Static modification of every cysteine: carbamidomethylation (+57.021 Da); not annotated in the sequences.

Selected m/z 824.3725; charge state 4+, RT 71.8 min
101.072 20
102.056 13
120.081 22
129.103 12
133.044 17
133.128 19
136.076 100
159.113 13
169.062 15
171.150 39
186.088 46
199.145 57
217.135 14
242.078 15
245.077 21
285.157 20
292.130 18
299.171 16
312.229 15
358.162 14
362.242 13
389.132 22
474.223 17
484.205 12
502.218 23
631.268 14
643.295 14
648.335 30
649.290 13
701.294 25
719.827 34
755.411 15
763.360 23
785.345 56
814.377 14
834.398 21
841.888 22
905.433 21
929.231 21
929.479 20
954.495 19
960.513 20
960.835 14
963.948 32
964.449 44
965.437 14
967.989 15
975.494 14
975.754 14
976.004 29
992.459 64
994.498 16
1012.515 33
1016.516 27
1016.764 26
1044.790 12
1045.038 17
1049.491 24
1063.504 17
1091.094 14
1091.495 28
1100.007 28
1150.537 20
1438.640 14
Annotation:
y3 362.24
y6 648.34
y7 763.36
y8 834.40
y9 905.43
y10 992.46
y11 1063.50
y12 1150.54
y15 1438.64
y15++ 719.83
y16++ 785.35
y17++ 841.89
y19++ 963.95
y21++ 1049.49
y22++ 1100.01
b4 389.13
b5 502.22
b6 649.29
y1-H2O 129.10
y22-NH3++ 1091.50
b3-H2O 242.08
b5-H2O 484.21
b6-H2O 631.27
a5 474.22
int DEL 358.16
E immonium 102.06
F immonium 120.08
C(cam) immonium 133.04
y19++ isotope 964.45
Candidates, best first: {"GSDELFSTCVTNGPFIMSSNSASAAN(+0.98)GNDSKK": 0.98}
Mods: deamidation on N26 | Source protein: Polypyrimidine tract-binding protein 1 (PTBP1, P26599) | Species: Homo sapiens | Order not shown by the fragments: G1-E4, S7-V10, N12-G13, P14-F15, S18-N20, G27-D29, S30-K32

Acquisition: The biological material was derived from Homo sapiens. Sample details: extract: whole proteome; method: triplex SILAC (light/medium/heavy), basic reversed-phase fractionation, Q Exactive; silac mix: light DMSO, medium lenalidomide 1 uM, heavy lenalidomide 10 uM; fraction: 12. Proteolysis: trypsin. Fragmentation mode: HCD.